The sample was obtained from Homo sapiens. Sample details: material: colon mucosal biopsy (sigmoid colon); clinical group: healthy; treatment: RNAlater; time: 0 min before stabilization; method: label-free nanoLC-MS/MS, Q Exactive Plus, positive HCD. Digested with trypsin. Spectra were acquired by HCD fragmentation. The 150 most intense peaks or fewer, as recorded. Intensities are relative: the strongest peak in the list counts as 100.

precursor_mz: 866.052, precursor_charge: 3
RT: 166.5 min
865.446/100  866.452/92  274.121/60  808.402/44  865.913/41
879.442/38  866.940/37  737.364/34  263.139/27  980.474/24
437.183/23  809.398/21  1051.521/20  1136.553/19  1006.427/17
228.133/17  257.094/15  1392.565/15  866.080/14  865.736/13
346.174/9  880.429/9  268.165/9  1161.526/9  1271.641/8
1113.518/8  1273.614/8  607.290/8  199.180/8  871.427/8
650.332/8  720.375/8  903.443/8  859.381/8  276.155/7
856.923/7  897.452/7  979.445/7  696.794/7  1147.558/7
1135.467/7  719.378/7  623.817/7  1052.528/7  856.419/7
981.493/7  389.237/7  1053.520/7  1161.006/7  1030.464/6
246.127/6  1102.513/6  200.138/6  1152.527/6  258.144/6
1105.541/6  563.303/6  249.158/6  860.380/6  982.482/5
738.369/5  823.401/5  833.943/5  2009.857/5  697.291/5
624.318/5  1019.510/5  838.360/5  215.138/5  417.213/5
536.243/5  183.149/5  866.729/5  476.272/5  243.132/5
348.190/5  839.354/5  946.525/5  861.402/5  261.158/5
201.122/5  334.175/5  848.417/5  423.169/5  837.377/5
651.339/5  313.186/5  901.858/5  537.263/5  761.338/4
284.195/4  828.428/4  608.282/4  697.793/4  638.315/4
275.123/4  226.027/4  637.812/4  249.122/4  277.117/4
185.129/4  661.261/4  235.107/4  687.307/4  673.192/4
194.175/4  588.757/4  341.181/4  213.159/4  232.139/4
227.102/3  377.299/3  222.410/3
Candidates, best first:
#1 LC[+57.0215]YVALDFEQEM[+15.9949]AMAASSSSLEK (0.45)
#2 LC[+57.0215]YVALDFEQEMAM[+15.9949]AASSSSLEK (0.45)
Localization is not certain.
Observed mass: 2595.134 Da
Assigned peaks for the first candidate:
a2: 246.127
y2-18: 258.144
b2: 274.121
b2 iso1: 275.123
y2: 276.155
internal-VAL: 284.195
internal-YVA: 334.175
y3: 389.237
internal-C[+57.0215]YV: 423.169
b3: 437.183
y4: 476.272
y5: 563.303
b5: 607.290
y6: 650.332
y6 iso1: 651.339
b6: 720.375
y7: 737.364
y7 iso1: 738.369
y8: 808.402
y8 iso1: 809.398
y9: 879.442
b8: 982.482